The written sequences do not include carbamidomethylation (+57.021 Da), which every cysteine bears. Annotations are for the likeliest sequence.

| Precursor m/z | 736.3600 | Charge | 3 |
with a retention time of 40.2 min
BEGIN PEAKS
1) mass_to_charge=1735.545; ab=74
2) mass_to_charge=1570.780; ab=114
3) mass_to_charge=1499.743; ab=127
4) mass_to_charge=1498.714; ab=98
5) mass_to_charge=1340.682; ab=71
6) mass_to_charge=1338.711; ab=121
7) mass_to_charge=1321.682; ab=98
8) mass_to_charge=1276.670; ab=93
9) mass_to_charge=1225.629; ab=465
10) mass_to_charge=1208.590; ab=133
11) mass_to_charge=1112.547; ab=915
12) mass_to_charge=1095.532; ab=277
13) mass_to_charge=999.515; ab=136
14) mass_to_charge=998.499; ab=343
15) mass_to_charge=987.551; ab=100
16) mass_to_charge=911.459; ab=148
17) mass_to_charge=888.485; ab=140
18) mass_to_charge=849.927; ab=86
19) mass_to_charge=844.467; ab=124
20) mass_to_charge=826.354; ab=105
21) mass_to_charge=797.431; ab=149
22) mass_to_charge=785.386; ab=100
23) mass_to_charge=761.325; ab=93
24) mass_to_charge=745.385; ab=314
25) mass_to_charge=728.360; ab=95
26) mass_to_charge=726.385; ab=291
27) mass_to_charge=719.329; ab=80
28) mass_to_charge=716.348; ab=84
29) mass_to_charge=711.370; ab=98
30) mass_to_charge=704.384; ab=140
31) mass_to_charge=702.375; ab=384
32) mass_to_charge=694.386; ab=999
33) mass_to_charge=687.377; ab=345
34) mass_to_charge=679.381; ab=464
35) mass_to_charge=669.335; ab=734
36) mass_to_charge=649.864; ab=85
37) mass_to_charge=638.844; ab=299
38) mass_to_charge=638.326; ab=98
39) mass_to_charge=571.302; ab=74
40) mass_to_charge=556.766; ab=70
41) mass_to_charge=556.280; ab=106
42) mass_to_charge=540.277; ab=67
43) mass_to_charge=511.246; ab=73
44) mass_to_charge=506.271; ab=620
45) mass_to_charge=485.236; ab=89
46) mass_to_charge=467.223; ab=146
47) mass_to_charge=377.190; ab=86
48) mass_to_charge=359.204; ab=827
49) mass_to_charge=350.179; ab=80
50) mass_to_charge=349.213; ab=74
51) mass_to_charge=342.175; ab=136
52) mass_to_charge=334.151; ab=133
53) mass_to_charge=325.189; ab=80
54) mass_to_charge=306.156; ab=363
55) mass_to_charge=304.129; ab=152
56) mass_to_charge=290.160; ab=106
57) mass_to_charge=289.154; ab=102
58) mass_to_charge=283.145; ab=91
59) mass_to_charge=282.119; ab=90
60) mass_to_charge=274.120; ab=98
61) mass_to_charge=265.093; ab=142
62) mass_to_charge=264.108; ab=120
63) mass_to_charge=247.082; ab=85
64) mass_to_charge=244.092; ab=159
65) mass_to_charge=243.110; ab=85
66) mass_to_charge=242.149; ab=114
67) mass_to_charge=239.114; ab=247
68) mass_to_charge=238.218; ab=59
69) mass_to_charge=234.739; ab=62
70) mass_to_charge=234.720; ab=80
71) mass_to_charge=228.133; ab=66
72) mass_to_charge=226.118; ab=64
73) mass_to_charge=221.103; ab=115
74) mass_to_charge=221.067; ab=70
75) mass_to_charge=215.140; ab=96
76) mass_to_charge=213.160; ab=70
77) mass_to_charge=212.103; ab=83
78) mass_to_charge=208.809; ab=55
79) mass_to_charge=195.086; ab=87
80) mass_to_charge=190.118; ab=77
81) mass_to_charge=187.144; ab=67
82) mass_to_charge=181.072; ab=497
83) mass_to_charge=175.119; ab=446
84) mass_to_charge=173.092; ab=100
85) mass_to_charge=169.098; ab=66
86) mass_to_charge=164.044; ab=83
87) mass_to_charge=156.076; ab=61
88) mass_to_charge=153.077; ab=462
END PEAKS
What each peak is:
* 175.12 = y(1)+
* 359.20 = y(3)+
* 506.27 = y(4)+
* 669.34 = y(5)+
* 797.43 = y(6)+
* 998.50 = y(8)+
* 1112.55 = y(9)+
* 1225.63 = y(10)+
* 1338.71 = y(11)+
* 785.39 = y(13)++
* 181.07 = b(1)+
* 282.12 = b(2)+
* 1095.53 = b(10)+
* 342.18 = y(3)-NH3+
* 1208.59 = y(10)-NH3+
* 1321.68 = y(11)-NH3+
* 264.11 = b(2)-H2O+
* 377.19 = b(3)-H2O+
* 153.08 = a(1)+
* 187.14 = internal-TL-CO
* 215.14 = internal-TL
* 228.13 = internal-LN
* 244.09 = internal-DGA
* 274.12 = internal-CL
Interpretation: (carb)-HTLDGAACLLNSNKYFPSR - 0.99
Mods: carbamylation on the N-terminus | Chemical formula: C95H147N29O30S | Mass error: -0.3 ppm | Explained intensity: 44% | Cleavages seen: 12 of 18 | Protein match: MOB-like protein phocein (MOB4, Q9Y3A3) | Observed mass: 2206.058 Da | Residues the ladder does not order: L3-A6, A7-C8, S12-N13, P17-S18

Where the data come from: Material from Homo sapiens was analysed. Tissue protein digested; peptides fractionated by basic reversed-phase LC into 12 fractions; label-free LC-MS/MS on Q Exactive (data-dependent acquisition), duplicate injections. The enzyme used for digestion was trypsin. Ion dissociation was performed by HCD.